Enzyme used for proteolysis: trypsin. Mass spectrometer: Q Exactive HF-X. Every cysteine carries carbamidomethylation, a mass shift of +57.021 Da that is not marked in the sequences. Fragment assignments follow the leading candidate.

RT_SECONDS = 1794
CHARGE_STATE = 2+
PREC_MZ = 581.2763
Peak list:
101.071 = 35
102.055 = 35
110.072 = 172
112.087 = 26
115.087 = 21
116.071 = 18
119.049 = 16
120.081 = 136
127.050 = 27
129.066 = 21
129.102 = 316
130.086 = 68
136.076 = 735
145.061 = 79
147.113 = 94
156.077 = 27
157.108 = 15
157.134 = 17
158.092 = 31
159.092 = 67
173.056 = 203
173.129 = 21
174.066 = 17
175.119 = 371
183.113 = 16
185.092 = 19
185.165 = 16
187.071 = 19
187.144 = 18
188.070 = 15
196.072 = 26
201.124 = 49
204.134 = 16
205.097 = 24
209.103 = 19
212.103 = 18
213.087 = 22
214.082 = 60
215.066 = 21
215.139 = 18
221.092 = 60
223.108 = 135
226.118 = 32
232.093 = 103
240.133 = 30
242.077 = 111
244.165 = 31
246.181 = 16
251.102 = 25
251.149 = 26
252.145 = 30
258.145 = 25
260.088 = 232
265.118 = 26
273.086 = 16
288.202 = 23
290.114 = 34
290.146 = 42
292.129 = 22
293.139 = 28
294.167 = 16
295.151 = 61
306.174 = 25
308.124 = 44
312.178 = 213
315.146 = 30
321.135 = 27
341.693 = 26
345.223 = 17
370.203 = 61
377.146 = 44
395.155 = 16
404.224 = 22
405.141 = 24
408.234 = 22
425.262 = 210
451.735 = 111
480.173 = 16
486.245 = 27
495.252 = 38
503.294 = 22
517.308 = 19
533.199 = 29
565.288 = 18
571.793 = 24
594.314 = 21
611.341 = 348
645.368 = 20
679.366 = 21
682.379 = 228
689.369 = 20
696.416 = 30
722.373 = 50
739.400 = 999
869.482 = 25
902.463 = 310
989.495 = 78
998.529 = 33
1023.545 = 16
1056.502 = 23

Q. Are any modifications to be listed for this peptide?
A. Nope.

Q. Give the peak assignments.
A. y_1 175.12, y_2 312.18, y_3 425.26, y_4 611.34, y_5 682.38, y_5++ 341.69, y_6 739.40, y_6++ 370.20, y_7 902.46, y_7++ 451.74, y_8 989.50, y_8++ 495.25, b_2 173.06, b_3 260.09, b_5 480.17, y_1-H2O 157.11, y_1-NH3 158.09, y_2-H2O 294.17, y_2-NH3 295.15, y_3-NH3 408.23, y_4-NH3 594.31, y_6-NH3 722.37, y_8-H2O++ 486.25, b_3-H2O 242.08, b_4-H2O 405.14, b_6-H2O 533.20, a_2 145.06, a_3 232.09, int GA-CO 101.07, int GA 129.07, int YG 221.09, int SY-CO 223.11, int SY 251.10, int LH 251.15, int GSY-H2O 290.11, int YGA 292.13, int GSY 308.12, int GAW 315.15, imm. H 110.07, imm. R-NH3 112.09, imm. Y 136.08, imm. W 159.09

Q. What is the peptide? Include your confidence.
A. DGSYGAWLHR
How sure: near certain
Other possibilities: none in contention

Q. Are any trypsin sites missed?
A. The peptide contains none.

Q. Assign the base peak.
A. Peak m/z 739.400 -> y_6: the last 6 residues (GAWLHR), charge 1+.